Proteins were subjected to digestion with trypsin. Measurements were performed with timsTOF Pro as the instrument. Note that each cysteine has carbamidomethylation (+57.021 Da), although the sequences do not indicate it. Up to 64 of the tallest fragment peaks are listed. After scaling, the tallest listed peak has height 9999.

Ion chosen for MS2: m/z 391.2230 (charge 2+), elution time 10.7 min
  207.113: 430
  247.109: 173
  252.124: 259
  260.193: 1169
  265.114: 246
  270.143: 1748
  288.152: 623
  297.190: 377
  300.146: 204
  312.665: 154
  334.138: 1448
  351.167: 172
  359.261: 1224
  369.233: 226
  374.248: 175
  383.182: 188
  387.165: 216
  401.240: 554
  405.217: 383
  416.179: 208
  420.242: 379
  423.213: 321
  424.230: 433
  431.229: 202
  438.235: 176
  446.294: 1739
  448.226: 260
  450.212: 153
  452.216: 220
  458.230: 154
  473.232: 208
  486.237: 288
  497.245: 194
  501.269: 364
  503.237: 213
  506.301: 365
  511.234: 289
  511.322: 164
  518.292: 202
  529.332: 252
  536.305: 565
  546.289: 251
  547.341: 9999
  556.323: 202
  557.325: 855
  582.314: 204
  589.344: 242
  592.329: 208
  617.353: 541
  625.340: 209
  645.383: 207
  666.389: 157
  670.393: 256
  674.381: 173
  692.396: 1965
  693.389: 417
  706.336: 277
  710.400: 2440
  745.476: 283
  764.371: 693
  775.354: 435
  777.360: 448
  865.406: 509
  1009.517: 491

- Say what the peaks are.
  260.193: y2 +LK
359.261: y3 +V
446.294: y4 +S
547.341: y5 +T
710.400: y6 +Y
529.332: y5-18
692.396: y6-18
207.113: a2
265.114: int YT
270.143: int TSV-18
288.152: int TSV

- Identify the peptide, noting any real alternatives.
  1) AYTSVLK - 99%

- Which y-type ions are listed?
  y2, y3, y4, y5 and y6.

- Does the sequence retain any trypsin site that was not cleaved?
  None.

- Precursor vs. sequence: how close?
  m/z (calc) = 391.2264; error = -8.6 ppm.

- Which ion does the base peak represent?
  For m/z 547.341, the assignment is y5: the last 5 residues (TSVLK), charge 1+.